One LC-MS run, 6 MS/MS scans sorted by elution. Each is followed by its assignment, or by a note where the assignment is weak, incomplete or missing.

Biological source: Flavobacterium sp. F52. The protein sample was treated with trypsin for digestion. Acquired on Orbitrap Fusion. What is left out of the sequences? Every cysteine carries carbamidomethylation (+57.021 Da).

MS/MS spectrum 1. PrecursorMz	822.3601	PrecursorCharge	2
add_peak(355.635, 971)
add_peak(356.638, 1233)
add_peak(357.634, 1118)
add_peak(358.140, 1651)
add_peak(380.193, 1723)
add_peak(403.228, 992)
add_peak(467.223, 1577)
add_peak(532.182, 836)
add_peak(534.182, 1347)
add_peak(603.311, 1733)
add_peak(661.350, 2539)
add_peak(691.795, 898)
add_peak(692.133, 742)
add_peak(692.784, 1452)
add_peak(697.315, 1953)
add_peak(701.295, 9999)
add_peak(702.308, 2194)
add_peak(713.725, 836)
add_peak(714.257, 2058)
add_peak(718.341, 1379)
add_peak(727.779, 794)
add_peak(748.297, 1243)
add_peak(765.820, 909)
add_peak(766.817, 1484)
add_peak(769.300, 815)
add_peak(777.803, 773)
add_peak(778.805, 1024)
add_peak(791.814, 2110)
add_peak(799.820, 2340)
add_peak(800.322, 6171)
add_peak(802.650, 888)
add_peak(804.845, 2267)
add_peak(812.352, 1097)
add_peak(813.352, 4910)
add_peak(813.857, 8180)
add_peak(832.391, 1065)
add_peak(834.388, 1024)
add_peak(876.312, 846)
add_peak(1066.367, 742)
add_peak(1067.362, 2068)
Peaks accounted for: 403.228 [y(3)], 603.311 [y(5)], 718.341 [y(6)], 832.391 [y(7)], 701.295 [y(12)++], 765.820 [y(13)++], 380.193 [b(3)], 467.223 [b(4)], 697.315 [b(6)], 812.352 [b(7)], 692.784 [y(12)-NH3++], 813.352 [precursor-H2O++], 813.857 [precursor-NH3++]
Peptide call: IEHSTEDNN(+0.98)AEEVR
Reliability: 0.95

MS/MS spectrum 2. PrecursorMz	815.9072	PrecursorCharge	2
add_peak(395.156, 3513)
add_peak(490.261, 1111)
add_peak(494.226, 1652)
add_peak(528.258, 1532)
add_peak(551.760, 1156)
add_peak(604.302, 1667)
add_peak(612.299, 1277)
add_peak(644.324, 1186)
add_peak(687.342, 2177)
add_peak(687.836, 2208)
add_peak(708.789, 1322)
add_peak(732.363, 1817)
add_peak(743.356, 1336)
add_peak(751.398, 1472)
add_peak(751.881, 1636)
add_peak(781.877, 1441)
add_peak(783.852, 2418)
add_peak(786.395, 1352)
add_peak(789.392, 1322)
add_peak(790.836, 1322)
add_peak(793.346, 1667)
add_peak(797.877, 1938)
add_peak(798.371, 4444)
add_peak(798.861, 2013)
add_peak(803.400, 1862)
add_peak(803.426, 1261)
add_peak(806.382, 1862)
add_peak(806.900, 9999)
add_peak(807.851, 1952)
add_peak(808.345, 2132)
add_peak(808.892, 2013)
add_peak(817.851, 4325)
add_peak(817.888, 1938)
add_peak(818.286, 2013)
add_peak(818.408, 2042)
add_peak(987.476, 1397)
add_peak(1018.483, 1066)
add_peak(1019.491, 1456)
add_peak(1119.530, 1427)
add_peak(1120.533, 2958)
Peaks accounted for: no ion series assigned
Peptide call: no peptide assigned

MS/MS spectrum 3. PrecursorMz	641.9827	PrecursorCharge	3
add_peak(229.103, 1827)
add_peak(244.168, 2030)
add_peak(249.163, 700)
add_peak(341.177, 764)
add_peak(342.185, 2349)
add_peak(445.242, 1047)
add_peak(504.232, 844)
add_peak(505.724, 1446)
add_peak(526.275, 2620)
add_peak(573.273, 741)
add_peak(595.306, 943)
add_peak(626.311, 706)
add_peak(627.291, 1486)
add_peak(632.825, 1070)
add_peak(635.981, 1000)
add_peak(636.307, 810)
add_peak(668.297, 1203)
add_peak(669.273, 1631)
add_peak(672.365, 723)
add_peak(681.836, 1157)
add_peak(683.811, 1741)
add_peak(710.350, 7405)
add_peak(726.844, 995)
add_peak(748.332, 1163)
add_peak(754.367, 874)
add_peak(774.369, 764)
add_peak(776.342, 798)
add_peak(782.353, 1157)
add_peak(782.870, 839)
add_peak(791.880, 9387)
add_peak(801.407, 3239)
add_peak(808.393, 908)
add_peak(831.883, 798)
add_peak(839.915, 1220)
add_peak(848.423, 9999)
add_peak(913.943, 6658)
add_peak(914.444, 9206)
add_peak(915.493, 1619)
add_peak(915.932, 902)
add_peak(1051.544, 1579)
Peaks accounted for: 244.168 [y(2)], 445.242 [y(4)], 672.365 [y(6)], 801.407 [y(7)], 1051.544 [y(9)], 526.275 [y(9)++], 681.836 [y(12)++], 710.350 [y(13)++], 791.880 [y(14)++], 848.423 [y(15)++], 913.943 [y(16)++], 229.103 [b(2)], 342.185 [b(3)], 505.724 [b(9)++], 683.811 [b(12)++], 341.177 [y(3)-NH3], 782.870 [y(14)-H2O++], 839.915 [y(15)-NH3++], 831.883 [b(15)-H2O++], 635.981 [precursor-H2O+++], 636.307 [precursor-NH3+++], 914.444 [y(16)++ iso1]
Peptide call: PMLYGSSHHIENISNPK
Reliability: 0.99

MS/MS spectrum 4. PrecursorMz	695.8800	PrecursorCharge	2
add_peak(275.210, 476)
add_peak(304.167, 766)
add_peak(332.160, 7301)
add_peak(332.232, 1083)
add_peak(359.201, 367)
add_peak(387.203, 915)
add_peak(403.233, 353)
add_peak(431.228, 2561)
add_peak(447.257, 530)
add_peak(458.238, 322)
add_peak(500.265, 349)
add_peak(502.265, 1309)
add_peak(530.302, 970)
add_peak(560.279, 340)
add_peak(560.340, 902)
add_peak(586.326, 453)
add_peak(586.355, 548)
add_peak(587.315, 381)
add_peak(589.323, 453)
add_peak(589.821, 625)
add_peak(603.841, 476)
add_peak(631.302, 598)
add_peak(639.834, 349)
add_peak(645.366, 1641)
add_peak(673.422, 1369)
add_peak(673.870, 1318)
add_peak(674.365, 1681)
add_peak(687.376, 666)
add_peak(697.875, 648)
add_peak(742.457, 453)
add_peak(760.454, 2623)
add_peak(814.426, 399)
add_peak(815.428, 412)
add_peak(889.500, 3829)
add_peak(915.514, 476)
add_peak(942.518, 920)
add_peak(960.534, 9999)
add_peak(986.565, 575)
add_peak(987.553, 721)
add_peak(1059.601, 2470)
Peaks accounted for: 275.210 [y(2)], 332.232 [y(3)], 447.257 [y(4)], 560.340 [y(5)], 673.422 [y(6)], 760.454 [y(7)], 889.500 [y(8)], 960.534 [y(9)], 1059.601 [y(10)], 530.302 [y(10)++], 603.841 [y(11)++], 332.160 [b(3)], 431.228 [b(4)], 502.265 [b(5)], 631.302 [b(6)], 942.518 [y(9)-H2O], 304.167 [a(3)], 403.233 [a(4)], 687.376 [precursor-NH3++]
Peptide call: (+26.02)-TGFVAESLIDGKK
Reliability: 0.45
Competing matches: (+26.02)-TGFVAESLLDGKK 0.45
Leucine and isoleucine cannot be told apart here.

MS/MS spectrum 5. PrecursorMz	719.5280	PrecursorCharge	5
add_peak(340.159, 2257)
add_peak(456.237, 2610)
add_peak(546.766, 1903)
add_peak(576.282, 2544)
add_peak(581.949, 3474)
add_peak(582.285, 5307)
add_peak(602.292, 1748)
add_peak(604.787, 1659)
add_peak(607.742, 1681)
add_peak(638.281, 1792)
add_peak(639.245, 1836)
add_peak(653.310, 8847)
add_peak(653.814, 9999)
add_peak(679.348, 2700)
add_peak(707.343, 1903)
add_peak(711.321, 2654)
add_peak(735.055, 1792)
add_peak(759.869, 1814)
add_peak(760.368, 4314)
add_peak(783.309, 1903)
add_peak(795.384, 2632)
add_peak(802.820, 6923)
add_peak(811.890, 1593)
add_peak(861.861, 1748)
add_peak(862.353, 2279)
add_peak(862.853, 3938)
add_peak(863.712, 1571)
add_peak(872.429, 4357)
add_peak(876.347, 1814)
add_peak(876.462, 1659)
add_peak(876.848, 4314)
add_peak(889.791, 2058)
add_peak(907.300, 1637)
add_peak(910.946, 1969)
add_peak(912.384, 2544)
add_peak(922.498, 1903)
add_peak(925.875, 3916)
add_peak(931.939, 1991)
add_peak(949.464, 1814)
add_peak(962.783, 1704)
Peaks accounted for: 604.787 [y(10)++], 653.310 [y(11)++], 759.869 [y(13)++], 872.429 [y(15)++], 581.949 [y(15)+++], 802.820 [b(13)++], 876.347 [b(14)++], 925.875 [b(15)++], 340.159 [internal PQN], 582.285 [y(15)+++ iso1], 653.814 [y(11)++ iso1]
Peptide call: WPYDYSN(+0.98)PNHDVDFVPQNVPMKEGEEVLHH
Reliability: 0.25
Competing matches: WPYDYSNPN(+0.98)HDVDFVPQNVPMKEGEEVLHH 0.25
The fragments leave the site open.

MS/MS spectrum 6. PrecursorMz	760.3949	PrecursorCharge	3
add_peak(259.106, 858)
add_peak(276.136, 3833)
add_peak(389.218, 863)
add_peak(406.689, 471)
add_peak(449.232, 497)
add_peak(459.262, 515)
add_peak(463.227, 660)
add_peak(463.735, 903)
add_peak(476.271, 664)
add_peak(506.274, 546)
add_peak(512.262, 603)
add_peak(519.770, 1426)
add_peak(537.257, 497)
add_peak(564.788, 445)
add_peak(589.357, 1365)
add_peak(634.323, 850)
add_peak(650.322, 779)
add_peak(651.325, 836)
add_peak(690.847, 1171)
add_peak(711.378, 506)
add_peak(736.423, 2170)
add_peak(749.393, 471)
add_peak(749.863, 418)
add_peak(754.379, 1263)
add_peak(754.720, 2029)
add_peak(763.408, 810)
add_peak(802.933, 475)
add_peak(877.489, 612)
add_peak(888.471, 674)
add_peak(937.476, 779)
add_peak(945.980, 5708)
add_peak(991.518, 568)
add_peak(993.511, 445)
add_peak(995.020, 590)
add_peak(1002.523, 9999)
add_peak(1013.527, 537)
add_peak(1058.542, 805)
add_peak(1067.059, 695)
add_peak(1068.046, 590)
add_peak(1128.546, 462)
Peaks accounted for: 476.271 [y(4)], 589.357 [y(5)], 736.423 [y(6)], 1013.527 [y(8)], 1128.546 [y(9)], 564.788 [y(9)++], 802.933 [y(13)++], 888.471 [y(15)++], 945.980 [y(16)++], 1002.523 [y(17)++], 276.136 [b(2)], 389.218 [b(3)], 406.689 [b(7)++], 463.227 [b(8)++], 519.770 [b(9)++], 690.847 [b(12)++], 937.476 [y(16)-NH3++], 993.511 [y(17)-H2O++], 259.106 [b(2)-NH3], 754.379 [precursor-H2O+++], 754.720 [precursor-NH3+++]
Peptide call: FQIN(+0.98)GNHLILDNYFLTDIK
Reliability: 0.98